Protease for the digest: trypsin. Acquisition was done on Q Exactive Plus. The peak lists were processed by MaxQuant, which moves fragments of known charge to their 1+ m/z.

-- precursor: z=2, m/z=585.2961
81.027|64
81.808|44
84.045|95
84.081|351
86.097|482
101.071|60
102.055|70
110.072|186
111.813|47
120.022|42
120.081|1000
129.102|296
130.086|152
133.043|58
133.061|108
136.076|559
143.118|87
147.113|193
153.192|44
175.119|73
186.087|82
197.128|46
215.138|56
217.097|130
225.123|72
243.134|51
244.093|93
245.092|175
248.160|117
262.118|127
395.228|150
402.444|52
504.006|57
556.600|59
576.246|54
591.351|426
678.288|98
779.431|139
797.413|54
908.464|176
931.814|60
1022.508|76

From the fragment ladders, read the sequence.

Neutral mass 1168.578 Da (precursor m/z 585.2961, 2+).

From the C-terminus, the y series, with water plus one proton (19.018) as its origin:
y1 147.113: +128.095 = K
y2 248.160: +101.047 = T
y3 395.228: +147.068 = F
y5 591.351: +196.123 = a mass that would fit P + V
y7 779.431: +188.080 = a mass that would fit G + M, or S + T
y8 908.464: +129.033 = E
y9 1022.508: +114.044 = N
Difference between MH+ and the last y ion: 147.08 = F

Result: FNE[188.080][196.123]FTK, incomplete where a mass is shown.

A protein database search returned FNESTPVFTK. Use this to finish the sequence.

ST weighs 188.080, for the gap of 188.080.
PV weighs 196.121, for the gap of 196.123.
Calculated mass 1168.576 Da; observed 1168.578 Da.

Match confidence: confident
Ions assigned: 120.081 (imm(F)); 591.351 (y5); 84.081 (imm(K-NH3)); 129.102 (y1-H2O); 147.113 (y1); 908.464 (y8); 245.092 (b2-NH3); 130.086 (y1-NH3); 395.228 (y3); 779.431 (y7); 262.118 (b2); 248.160 (y2); 84.045 (imm(E-H2O)); 244.093 (int(NE)); 1022.508 (y9); 102.055 (imm(E)); 197.128 (int(PV))